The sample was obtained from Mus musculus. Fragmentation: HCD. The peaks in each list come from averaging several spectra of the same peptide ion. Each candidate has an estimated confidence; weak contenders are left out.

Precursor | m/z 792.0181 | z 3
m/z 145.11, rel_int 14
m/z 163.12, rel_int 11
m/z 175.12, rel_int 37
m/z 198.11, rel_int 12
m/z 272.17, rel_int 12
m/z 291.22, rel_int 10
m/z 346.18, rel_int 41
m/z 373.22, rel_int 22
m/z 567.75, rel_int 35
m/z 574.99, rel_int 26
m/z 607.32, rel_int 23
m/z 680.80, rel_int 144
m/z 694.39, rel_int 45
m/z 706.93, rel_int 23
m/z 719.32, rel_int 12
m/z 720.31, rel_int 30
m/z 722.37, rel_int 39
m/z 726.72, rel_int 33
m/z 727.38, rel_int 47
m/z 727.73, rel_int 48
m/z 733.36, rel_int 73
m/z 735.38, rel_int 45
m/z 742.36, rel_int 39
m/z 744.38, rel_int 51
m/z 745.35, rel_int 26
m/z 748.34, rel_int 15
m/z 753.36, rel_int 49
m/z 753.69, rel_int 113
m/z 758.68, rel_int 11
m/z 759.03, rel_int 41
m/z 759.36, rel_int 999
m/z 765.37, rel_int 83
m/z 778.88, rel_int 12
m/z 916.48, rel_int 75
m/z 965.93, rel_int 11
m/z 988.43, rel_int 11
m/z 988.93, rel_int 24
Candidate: (+144.10)-RSISC(+57.02)VS(+79.97)PEREENMENGR
Match confidence: 65%
Other possibilities: (+144.10)-RS(+79.97)ISC(+57.02)VSPEREENMENGR 10%; (+144.10)-RSIS(+79.97)C(+57.02)VSPEREENMENGR 10%
Source protein: Interferon regulatory factor 9 (Irf9, Q61179); Organism: Mus musculus
Interpreted peaks for the first candidate:
  175.12 y1
  346.18 y3
  720.31 y6
  567.75 y9++
  680.80 y11++
  988.43 y17-H3PO4++
  916.48 b7-H3PO4
  778.88 b12-H3PO4++
  759.36 parent-H3PO4+++
  145.11 whole tag
  988.93 y17-H3PO4++ iso1